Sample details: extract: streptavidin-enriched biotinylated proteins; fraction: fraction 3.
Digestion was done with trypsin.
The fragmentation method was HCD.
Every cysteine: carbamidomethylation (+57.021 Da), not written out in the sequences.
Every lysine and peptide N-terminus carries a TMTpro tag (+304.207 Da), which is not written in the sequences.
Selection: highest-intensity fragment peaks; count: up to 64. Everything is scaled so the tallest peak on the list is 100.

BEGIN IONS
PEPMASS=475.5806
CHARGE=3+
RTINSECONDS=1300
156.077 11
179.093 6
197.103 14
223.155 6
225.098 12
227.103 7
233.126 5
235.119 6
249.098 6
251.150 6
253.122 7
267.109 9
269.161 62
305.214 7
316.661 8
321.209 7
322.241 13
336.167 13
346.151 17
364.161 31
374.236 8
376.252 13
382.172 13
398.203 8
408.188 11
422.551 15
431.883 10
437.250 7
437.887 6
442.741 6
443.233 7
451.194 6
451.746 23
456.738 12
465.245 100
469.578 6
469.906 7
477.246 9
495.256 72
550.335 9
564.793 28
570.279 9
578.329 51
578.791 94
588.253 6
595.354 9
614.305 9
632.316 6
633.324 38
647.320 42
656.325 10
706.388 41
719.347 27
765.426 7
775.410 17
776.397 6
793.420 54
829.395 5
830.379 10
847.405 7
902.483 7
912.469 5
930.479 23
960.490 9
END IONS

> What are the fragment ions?
269.161 -> y2+ +HI; 398.203 -> y3+ +E; 495.256 -> y4+ +P; 632.316 -> y5+ +H; 316.661 -> y5++; 719.347 -> y6+ +S; 847.405 -> y7+ +Q; 960.490 -> y8+ +L; 465.245 -> b1+ +C; 578.329 -> b2+ +L; 706.388 -> b3+ +Q; 793.420 -> b4+ +S; 930.479 -> b5+ +H; 578.791 -> b7++ +PE; 647.320 -> b8++ +H; 251.150 -> y2-H2O+; 477.246 -> y4-H2O+; 614.305 -> y5-H2O+; 829.395 -> y7-H2O+; 830.379 -> y7-NH3+; 775.410 -> b4-H2O+; 776.397 -> b4-NH3+; 912.469 -> b5-H2O+; 456.738 -> b5-H2O++; 570.279 -> b7-NH3++; 437.250 -> a1+; 550.335 -> a2+; 765.426 -> a4+; 902.483 -> a5+; 469.578 -> parent-H2O+++; 469.906 -> parent-NH3+++; 197.103 -> int SH-CO; 225.098 -> int SH; 227.103 -> int PE; 235.119 -> int HP; 249.098 -> int EH-H2O; 267.109 -> int EH; 346.151 -> int HPE-H2O; 364.161 -> int HPE; 451.194 -> int SHPE; 305.214 -> whole tag

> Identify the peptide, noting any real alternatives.
CLQSHPEHI, confident, 99%

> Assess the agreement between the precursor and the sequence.
The m/z should be 475.5807 in theory, so the error is -0.2 ppm.

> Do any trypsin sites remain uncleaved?
The peptide contains none.

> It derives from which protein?
Glycerol-3-phosphate dehydrogenase 1-like protein (Gpd1l, Q3ULJ0), residues 343 to 351.

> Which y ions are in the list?
y2, y3, y4, y5, y6, y7 and y8.